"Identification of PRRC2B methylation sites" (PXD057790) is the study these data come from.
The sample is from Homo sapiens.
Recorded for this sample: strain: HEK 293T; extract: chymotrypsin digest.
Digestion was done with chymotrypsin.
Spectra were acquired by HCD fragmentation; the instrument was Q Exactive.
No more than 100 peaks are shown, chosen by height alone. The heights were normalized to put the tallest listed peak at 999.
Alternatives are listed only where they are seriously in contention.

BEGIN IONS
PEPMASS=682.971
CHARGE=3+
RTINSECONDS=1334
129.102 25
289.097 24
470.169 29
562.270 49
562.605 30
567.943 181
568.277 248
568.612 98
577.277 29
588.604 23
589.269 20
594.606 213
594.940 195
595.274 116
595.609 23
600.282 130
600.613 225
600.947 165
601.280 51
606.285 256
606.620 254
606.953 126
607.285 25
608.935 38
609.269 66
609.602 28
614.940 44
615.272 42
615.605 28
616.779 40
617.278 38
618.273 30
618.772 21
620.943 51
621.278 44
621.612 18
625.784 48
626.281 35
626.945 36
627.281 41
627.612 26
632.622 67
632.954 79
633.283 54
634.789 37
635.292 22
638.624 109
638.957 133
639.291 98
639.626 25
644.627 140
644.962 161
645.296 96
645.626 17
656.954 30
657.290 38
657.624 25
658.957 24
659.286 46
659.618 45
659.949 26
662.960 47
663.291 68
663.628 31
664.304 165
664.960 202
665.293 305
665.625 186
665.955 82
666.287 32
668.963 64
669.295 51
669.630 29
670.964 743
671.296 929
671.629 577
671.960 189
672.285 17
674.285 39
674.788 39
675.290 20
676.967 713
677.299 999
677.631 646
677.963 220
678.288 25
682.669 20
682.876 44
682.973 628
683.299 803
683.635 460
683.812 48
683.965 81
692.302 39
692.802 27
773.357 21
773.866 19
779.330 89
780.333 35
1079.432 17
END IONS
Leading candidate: DDDRGPRRGGADDERSSW - 0.90
Mods: none
Calculated monoisotopic mass: 2045.8900 Da
Intensity explained: 41%
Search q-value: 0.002
From protein: Eukaryotic translation initiation factor 3 subunit A (EIF3A, Q14152)
Organism: Homo sapiens
Cleavage: one end was not made by the enzyme
Order not shown by the fragments: G5-R7, G9-A11, E14-W18
Explained peaks: 567.943: y15(3+), 568.277: b11-H2O(2+), 577.277: b11(2+), 606.285: y16(3+), 606.620: y16(3+) M+1, 606.953: y16(3+) M+2, 607.285: y16(3+) M+3, 609.269: y11-H2O(2+), 618.273: y11(2+), 618.772: y11(2+) M+1, 625.784: b12-H2O(2+), 626.281: b12-H2O(2+) M+1, 634.789: b12(2+), 635.292: b12(2+) M+1, 644.627: y17(3+), 644.962: y17(3+) M+1, 645.296: y17(3+) M+2, 645.626: y17(3+) M+3, 664.304: y5, 676.967: prec-H2O(3+), 677.299: prec-NH3(3+), 677.631: prec-NH3(3+) M+1, 677.963: prec-NH3(3+) M+2, 682.973: prec(3+), 692.302: b13(2+), 692.802: b13(2+) M+1, 773.357: y14(2+), 779.330: y6, 780.333: y6 M+1, 1079.432: y10